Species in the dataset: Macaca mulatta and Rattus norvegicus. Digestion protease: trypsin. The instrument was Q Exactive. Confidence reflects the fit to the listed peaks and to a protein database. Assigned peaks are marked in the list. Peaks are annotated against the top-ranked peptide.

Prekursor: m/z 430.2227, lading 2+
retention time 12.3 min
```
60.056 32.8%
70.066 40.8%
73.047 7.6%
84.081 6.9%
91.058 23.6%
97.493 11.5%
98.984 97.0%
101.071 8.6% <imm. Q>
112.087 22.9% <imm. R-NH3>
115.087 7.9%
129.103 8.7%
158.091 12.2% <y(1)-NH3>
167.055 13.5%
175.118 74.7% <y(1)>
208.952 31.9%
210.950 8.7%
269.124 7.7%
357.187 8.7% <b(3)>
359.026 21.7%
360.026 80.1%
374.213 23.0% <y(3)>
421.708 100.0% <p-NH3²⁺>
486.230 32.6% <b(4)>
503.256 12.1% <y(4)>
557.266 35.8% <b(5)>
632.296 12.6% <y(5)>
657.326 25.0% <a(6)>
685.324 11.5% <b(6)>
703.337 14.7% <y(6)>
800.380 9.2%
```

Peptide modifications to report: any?
Negative.

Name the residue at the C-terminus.
R = arginine.

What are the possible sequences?
RAEEAQR
Match probability: 0.99

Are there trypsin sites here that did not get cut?
1 left uncut: after R1.